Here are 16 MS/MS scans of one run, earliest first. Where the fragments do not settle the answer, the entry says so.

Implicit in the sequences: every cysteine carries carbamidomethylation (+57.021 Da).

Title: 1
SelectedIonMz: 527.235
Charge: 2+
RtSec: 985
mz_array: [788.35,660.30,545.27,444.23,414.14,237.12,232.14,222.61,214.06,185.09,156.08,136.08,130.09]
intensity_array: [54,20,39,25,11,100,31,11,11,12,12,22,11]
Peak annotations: y_2 = 232.14, y_4 = 444.23, y_4++ = 222.61, y_5 = 545.27, y_6 = 660.30, y_7 = 788.35, a_2 = 237.12, imm Y = 136.08
Proposed peptide: TYQDTPDGR with an M+1 precursor
Estimated confidence: 0.99
Next best: none found
Theoretical neutral mass: 1051.4571 Da
Intensity explained: 84%
Organism: Aspergillus oryzae
Neutral mass: 1052.455 Da (M+1 peak)

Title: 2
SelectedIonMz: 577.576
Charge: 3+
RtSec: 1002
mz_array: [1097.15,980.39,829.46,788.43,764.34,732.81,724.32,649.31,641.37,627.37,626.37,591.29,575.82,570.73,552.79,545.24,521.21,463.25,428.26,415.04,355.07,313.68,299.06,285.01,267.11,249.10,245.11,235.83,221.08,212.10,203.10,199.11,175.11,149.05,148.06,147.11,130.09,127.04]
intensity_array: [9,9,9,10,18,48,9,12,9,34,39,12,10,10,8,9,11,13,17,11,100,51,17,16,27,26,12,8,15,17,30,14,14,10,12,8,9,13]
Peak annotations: y_1 = 147.11, y_3 = 463.25, y_5 = 649.31, y_6 = 764.34, y_9++ = 570.73, y_12++ = 732.81, b_2 = 267.11, b_5 = 591.29, y_1-NH3 = 130.09, b_2-H2O = 249.10
Proposed peptide: EHPNLCESDADCRK
Estimated confidence: 0.90
Next best: none found
Theoretical neutral mass: 1729.7148 Da
Intensity explained: 26%
Neutral mass: 1729.706 Da

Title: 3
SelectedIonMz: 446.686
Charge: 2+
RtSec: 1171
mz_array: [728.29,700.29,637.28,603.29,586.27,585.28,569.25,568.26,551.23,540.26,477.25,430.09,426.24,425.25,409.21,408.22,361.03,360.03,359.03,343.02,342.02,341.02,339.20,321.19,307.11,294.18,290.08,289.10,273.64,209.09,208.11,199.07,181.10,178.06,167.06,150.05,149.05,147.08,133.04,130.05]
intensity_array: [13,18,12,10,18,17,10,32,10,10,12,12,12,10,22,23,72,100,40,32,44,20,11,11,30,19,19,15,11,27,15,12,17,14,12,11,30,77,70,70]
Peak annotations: y_1 = 147.08, y_2 = 307.11, b_3 = 339.20, b_4 = 426.24, b_5 = 586.27, y_1-NH3 = 130.05, y_2-H2O = 289.10, y_2-NH3 = 290.08, b_2-H2O = 208.11, b_2-NH3 = 209.09, b_3-H2O = 321.19, b_4-H2O = 408.22, b_4-NH3 = 409.21, b_5-H2O = 568.26, b_6-H2O = 728.29, imm C(cam) = 133.04
Proposed peptide: QPISCCQ
Estimated confidence: 0.98
Next best: none found
Theoretical neutral mass: 891.3579 Da
Intensity explained: 46%
Organism: Aspergillus oryzae
Neutral mass: 891.357 Da

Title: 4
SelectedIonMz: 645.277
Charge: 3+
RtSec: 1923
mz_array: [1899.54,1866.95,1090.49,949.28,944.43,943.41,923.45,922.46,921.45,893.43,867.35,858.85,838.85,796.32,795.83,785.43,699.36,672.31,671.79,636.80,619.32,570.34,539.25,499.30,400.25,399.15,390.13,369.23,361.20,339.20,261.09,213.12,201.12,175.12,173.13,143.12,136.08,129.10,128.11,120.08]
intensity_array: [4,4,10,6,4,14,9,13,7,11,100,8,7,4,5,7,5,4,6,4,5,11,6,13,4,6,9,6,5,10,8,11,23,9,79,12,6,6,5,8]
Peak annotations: y_1 = 175.12, y_4 = 499.30, y_5 = 570.34, y_7 = 785.43, y_11++ = 671.79, y_14++ = 838.85, y_15++ = 867.35, b_2 = 201.12, y_15-NH3++ = 858.85, a_2 = 173.13, imm Y = 136.08
Proposed peptide: TVGSSCPYCDSQAPQVR and a sodium ion in place of a proton (+21.982 Da), position not fixed by the fragments
Estimated confidence: 0.40
Next best: none found
Neutral mass: 1932.809 Da

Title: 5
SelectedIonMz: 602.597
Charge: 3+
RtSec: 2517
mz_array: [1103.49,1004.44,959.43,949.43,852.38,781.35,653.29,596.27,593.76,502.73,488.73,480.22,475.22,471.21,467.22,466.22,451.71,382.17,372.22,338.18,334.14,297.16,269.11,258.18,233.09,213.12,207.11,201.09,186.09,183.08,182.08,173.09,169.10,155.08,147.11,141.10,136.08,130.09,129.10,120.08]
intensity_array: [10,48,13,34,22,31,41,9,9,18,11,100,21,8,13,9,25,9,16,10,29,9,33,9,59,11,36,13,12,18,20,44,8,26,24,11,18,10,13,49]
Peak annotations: y_2 = 338.18, y_4 = 596.27, y_5 = 653.29, y_6 = 781.35, y_7 = 852.38, y_8 = 949.43, y_8++ = 475.22, b_2 = 186.09, y_6-H2O++ = 382.17, int(PAQ) = 297.16, imm F = 120.08, imm Y = 136.08
Proposed peptide: ANGYDTSFPAQGEEYR with an M+1 precursor
Estimated confidence: 0.90
Next best: none found
Theoretical neutral mass: 1803.7700 Da
Intensity explained: 29%
Organism: Aspergillus oryzae
Neutral mass: 1804.769 Da (M+1 peak)

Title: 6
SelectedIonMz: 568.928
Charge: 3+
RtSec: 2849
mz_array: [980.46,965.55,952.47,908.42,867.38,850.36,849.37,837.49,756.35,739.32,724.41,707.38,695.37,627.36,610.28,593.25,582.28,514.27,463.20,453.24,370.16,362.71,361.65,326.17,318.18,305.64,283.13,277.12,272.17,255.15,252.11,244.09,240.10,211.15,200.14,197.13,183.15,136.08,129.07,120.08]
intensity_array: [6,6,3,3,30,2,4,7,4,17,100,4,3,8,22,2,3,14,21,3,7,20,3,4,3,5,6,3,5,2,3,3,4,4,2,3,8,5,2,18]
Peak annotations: y_3 = 318.18, y_6 = 695.37, b_2 = 244.09, imm Y = 136.08
Proposed peptide: DQCNYSLQYTIGNK with an M+1 precursor
Estimated confidence: 0.40
Next best: none found
Neutral mass: 1703.762 Da (M+1 peak)

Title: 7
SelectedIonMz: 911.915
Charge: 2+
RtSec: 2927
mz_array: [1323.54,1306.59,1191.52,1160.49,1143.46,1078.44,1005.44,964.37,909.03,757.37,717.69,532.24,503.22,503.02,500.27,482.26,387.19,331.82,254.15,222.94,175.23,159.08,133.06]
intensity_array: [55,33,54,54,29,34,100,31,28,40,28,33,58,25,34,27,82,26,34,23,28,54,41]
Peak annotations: y_1 = 133.06, y_9 = 1160.49, b_2 = 159.08, b_4 = 387.19, b_5 = 500.27, y_9-NH3 = 1143.46, b_3-H2O = 254.15, b_5-H2O = 482.26
Proposed peptide: GTIDLYYQDHQENIN
Estimated confidence: 0.90
Next best: none found
Theoretical neutral mass: 1821.8170 Da
Intensity explained: 37%
Organism: Aspergillus oryzae
Neutral mass: 1821.815 Da

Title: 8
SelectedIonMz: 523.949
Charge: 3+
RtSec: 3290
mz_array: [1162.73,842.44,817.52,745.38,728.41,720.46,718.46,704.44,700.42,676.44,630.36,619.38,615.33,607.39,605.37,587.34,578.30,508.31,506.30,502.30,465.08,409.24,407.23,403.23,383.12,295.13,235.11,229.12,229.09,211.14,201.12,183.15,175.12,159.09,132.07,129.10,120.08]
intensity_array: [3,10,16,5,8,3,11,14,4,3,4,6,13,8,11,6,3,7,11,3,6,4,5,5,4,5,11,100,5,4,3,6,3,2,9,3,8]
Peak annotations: y_1 = 175.12, y_3 = 403.23, y_4 = 502.30, y_5 = 630.36, y_6 = 745.38, y_7 = 842.44, b_5 = 615.33, b_6 = 728.41, a_6 = 700.42, imm F = 120.08
Proposed peptide: PRDFVIPDQVIDR
Estimated confidence: 0.99
Next best: none found
Theoretical neutral mass: 1568.8311 Da
Intensity explained: 19%
Organism: Aspergillus oryzae
Neutral mass: 1568.825 Da

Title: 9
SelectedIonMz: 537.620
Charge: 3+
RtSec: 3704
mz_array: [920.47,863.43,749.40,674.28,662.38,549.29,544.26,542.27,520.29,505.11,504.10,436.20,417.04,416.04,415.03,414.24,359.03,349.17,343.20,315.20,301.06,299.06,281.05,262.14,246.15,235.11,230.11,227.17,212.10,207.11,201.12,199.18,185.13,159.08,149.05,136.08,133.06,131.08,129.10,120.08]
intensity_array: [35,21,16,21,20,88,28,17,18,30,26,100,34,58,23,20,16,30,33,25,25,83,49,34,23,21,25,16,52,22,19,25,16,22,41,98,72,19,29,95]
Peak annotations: y_2 = 262.14, y_3 = 349.17, y_4 = 436.20, y_5 = 549.29, y_6 = 662.38, y_7 = 749.40, y_9 = 920.47, y_10++ = 542.27, b_2 = 159.08, b_3 = 230.11, b_4 = 343.20, y_1-H2O = 129.10, b_3-H2O = 212.10, a_2 = 131.08, a_4 = 315.20, int(AL) = 185.13, int(LI-CO) = 199.18, int(SL) = 201.12, int(AY-CO) = 207.11, int(LI) = 227.17, int(AY) = 235.11, imm Y = 136.08
Proposed peptide: ASALIAYGNSLISSDK with an M+1 precursor
Estimated confidence: 0.99
Next best: none found
Theoretical neutral mass: 1608.8359 Da
Intensity explained: 53%
Organism: Aspergillus oryzae
Neutral mass: 1609.838 Da (M+1 peak)

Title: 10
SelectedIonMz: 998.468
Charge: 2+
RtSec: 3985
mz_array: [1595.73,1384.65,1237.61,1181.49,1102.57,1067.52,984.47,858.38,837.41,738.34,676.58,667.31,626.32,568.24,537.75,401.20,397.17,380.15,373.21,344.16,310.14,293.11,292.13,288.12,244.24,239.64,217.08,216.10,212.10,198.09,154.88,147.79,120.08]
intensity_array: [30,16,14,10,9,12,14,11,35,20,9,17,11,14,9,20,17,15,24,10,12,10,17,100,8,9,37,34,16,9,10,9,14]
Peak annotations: y_2 = 310.14, y_3 = 397.17, y_15 = 1595.73, b_2 = 217.08, b_3 = 288.12, b_4 = 401.20, b_11 = 1067.52, b_13 = 1237.61, b_14 = 1384.65, y_2-H2O = 292.13, y_2-NH3 = 293.11, y_3-NH3 = 380.15, a_4 = 373.21, int(SQ-H2O) = 198.09, int(PN) = 212.10, int(SQ) = 216.10, int(QSQ) = 344.16, int(PNPSGD) = 568.24, imm F = 120.08
Proposed peptide: SEAIPNPSGDVAVFSQSQY
Estimated confidence: 0.90
Next best: none found
Theoretical neutral mass: 1994.9222 Da
Intensity explained: 70%
Organism: Aspergillus oryzae
Neutral mass: 1994.921 Da

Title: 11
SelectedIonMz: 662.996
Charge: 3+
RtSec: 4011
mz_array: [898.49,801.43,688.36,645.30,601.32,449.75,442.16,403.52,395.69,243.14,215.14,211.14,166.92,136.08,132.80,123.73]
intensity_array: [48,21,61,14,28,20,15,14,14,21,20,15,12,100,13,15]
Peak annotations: y_5 = 601.32, y_6 = 688.36, y_7 = 801.43, y_8 = 898.49, y_8++ = 449.75, b_2 = 243.14, a_2 = 215.14, int(PL) = 211.14, imm Y = 136.08
Proposed peptide: ELLYYDYQPLSPEVEK with an M+1 precursor
Estimated confidence: 0.90
Next best: none found
Theoretical neutral mass: 1984.9670 Da
Intensity explained: 77%
Organism: Aspergillus oryzae
Neutral mass: 1985.966 Da (M+1 peak)

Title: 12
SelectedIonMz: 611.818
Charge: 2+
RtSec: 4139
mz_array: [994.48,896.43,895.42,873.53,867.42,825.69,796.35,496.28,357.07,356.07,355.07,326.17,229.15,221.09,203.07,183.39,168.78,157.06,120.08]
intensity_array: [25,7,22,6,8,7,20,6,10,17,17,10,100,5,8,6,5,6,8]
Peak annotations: y_2 = 229.15, b_2 = 203.07, b_7 = 796.35, b_8 = 895.42, b_9 = 994.48, a_8 = 867.42
Proposed peptide: SDLDIDHVVPL
Estimated confidence: 0.85
Next best: none found
Theoretical neutral mass: 1221.6241 Da
Intensity explained: 63%
Organism: Aspergillus oryzae
Neutral mass: 1221.621 Da

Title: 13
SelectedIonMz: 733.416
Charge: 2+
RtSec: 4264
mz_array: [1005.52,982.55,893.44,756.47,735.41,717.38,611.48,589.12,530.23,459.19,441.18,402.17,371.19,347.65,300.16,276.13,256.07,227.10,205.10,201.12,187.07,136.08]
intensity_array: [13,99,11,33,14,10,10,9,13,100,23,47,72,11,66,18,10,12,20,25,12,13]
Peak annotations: y_7 = 756.47, y_9 = 982.55, b_2 = 187.07, b_3 = 300.16, b_4 = 371.19, int(PE) = 227.10
Proposed peptide: DALALPEPVQALTK
Estimated confidence: 0.90
Next best: none found
Theoretical neutral mass: 1464.8188 Da
Intensity explained: 46%
Organism: Aspergillus oryzae
Neutral mass: 1464.817 Da

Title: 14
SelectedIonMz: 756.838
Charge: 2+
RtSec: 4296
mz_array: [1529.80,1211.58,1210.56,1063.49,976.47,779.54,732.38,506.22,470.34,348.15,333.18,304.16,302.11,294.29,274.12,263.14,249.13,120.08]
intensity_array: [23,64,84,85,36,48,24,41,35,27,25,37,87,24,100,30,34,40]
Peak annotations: y_2 = 304.16, y_4 = 506.22, y_6 = 732.38, y_8 = 976.47, y_9 = 1063.49, y_10 = 1210.56, b_2 = 302.11, a_2 = 274.12, imm F = 120.08
Proposed peptide: DWFSDELISDER with an M+1 precursor
Estimated confidence: 0.99
Next best: none found
Theoretical neutral mass: 1510.6576 Da
Intensity explained: 63%
Organism: Aspergillus oryzae
Neutral mass: 1511.661 Da (M+1 peak)

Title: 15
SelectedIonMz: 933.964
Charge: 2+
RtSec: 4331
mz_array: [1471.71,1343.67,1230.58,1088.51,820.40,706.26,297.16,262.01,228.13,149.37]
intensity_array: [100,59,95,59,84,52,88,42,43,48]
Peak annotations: y_9 = 1088.51, y_11 = 1230.58, y_12 = 1343.67, y_14 = 1471.71, y_16++ = 820.40, b_2 = 228.13, int(PAGA) = 297.16
Proposed peptide: LNPAGAIAATIYDGSSW(+31.99)K
Estimated confidence: 0.35
Next best: none found
Neutral mass: 1865.913 Da

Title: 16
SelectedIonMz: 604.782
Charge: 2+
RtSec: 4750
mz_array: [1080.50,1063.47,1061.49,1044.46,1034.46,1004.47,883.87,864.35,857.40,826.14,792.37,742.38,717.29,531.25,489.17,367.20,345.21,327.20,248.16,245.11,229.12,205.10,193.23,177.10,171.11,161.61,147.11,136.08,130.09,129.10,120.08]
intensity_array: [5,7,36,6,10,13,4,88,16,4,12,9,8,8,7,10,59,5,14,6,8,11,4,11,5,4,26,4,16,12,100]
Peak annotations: y_1 = 147.11, y_2 = 248.16, y_3 = 345.21, y_6 = 742.38, y_7 = 857.40, y_8 = 1004.47, y_9 = 1061.49, y_9++ = 531.25, b_2 = 205.10, b_7 = 864.35, y_1-H2O = 129.10, y_1-NH3 = 130.09, y_3-H2O = 327.20, b_9-H2O = 1044.46, a_2 = 177.10, int(DL) = 229.12, imm F = 120.08
Proposed peptide: FGFDLFDPTK with a sodium ion in place of a proton (+21.982 Da) (unlocalised)
Estimated confidence: 0.90
Next best: none found
Organism: Aspergillus oryzae
Neutral mass: 1207.549 Da

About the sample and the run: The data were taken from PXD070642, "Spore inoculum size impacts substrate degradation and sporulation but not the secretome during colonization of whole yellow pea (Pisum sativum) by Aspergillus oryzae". Organisms in this study: Lathyrus oleraceus and Aspergillus oryzae RIB40. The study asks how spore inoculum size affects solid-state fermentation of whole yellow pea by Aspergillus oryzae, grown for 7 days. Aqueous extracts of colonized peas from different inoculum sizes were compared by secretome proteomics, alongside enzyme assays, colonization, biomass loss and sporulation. Experimental condition: material: aqueous extract of colonized pea; time: 7 days; medium: whole yellow pea (solid-state fermentation). Peptides were produced with trypsin as the protease. Source instrument: Orbitrap Exploris 480.